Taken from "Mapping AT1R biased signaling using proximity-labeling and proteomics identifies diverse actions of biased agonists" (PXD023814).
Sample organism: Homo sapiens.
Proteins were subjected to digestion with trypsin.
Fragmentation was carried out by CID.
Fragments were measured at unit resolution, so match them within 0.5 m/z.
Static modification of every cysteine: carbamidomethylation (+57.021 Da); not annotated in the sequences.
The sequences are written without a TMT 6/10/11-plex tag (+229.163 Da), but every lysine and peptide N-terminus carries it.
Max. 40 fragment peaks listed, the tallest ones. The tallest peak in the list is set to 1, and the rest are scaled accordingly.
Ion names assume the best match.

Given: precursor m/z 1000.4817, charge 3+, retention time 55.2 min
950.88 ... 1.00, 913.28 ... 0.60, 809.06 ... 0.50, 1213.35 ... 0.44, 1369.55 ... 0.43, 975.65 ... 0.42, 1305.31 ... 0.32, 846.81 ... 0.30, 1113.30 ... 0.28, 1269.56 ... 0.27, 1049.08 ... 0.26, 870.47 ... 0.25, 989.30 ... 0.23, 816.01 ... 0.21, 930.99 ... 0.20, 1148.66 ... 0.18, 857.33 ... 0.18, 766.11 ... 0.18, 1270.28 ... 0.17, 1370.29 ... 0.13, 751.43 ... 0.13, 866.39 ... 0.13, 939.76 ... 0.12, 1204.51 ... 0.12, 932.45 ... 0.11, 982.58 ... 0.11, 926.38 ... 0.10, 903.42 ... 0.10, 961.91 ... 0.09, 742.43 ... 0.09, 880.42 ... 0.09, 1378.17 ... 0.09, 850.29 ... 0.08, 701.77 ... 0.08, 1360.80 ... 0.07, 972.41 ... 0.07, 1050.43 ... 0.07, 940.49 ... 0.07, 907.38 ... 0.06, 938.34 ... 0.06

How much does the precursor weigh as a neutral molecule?
Mass (neutral) 2998.423 Da, computed as (m/z − 1.00728) × 3.

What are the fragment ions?
903.42 = y8, 1050.43 = y9 +F, 701.77 = b10++, 751.43 = b11++ +V, 816.01 = b12++ +E, 866.39 = b13++ +T, 975.65 = b15++ +FA, 1049.08 = b16++ +F, 1113.30 = b17++ +Q, 1148.66 = b18++ +A, 1213.35 = b19++ +E, 809.06 = b19+++, 1269.56 = b20++ +I, 1305.31 = b21++ +A, 913.28 = b22+++ +Q, 950.88 = b23+++ +L, 930.99 = b14-H2O++, 1369.55 = y12 or b22++

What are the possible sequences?
PEEVHHGEEEVETFAFQAEIAQLM
Match probability: 99%

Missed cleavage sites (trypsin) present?
It has none.

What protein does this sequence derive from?
Heat shock protein HSP 90-beta (HSP90AB1, P08238), residues 2 to 25.

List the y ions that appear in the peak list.
y8 and y9.